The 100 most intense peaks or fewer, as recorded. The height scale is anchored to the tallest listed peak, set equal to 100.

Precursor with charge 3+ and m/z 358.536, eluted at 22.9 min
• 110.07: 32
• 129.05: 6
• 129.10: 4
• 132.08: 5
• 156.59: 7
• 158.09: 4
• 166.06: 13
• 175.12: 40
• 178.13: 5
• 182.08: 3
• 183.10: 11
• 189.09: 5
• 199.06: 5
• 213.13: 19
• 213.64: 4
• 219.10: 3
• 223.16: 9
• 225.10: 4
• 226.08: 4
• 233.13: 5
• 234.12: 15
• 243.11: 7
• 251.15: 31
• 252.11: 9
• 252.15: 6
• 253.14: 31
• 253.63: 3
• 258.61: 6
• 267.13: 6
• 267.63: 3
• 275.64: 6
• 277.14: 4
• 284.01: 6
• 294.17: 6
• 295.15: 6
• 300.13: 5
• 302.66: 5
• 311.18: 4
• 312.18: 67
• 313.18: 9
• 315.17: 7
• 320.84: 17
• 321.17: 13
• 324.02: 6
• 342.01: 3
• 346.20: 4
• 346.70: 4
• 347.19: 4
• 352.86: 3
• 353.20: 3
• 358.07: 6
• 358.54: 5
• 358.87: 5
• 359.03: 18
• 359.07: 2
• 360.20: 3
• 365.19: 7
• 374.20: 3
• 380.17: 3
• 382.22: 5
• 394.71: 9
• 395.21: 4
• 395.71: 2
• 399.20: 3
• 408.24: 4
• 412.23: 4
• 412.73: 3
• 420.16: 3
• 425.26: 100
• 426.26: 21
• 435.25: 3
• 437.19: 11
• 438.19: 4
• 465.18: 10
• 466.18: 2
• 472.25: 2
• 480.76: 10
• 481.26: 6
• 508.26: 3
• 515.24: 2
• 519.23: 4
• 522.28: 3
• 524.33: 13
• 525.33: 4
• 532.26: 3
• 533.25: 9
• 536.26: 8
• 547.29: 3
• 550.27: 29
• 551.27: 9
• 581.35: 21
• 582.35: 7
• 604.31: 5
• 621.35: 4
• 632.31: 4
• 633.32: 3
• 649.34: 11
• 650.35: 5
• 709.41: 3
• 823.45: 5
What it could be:
#1 LHNQGVIHR, 99%
Intensity explained: 71%
Bond coverage: 8 of 8
Organism: Homo sapiens
Precursor neutral mass: 1072.586 Da
Identified fragments:
- 110.07: immonium H
- 156.59: y2²⁺
- 158.09: y1-NH3
- 175.12: y1
- 183.10: b3²⁺
- 213.13: y3²⁺
- 213.64: y3²⁺+i
- 223.16: a2
- 243.11: int(NQ)
- 251.15: b2
- 252.11: int(HN)
- 267.13: b5-NH3²⁺
- 267.63: b5-NH3²⁺+i
- 275.64: b5²⁺
- 294.17: y2-H2O
- 295.15: y2-NH3
- 300.13: int(NQG)
- 312.18: y2
- 313.18: y2+i
- 320.84: y8³⁺
- 321.17: y8³⁺+i
- 346.70: y6-NH3²⁺
- 352.86: parent-NH3³⁺
- 353.20: parent-NH3³⁺+i
- 358.54: parent³⁺
- 358.87: parent³⁺+i
- 365.19: b3
- 380.17: int(HNQ)
- 399.20: int(NQGV)
- 408.24: y3-NH3
- 412.23: y7²⁺
- 412.73: y7²⁺+i
- 425.26: y3
- 426.26: y3+i
- 437.19: int(HNQG)
- 438.19: int(HNQG)+i
- 472.25: y8-NH3²⁺
- 480.76: y8²⁺
- 481.26: y8²⁺+i
- 522.28: a5
- 524.33: y4
- 525.33: y4+i
- 532.26: b5-H2O
- 533.25: b5-NH3
- 550.27: b5
- 551.27: b5+i
- 581.35: y5
- 582.35: y5+i
- 621.35: a6
- 632.31: b6-NH3
- 633.32: b6-NH3+i
- 649.34: b6
- 650.35: b6+i
- 709.41: y6
- 823.45: y7

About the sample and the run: Sampled organism(s): Homo sapiens. Ions fragmented via HCD.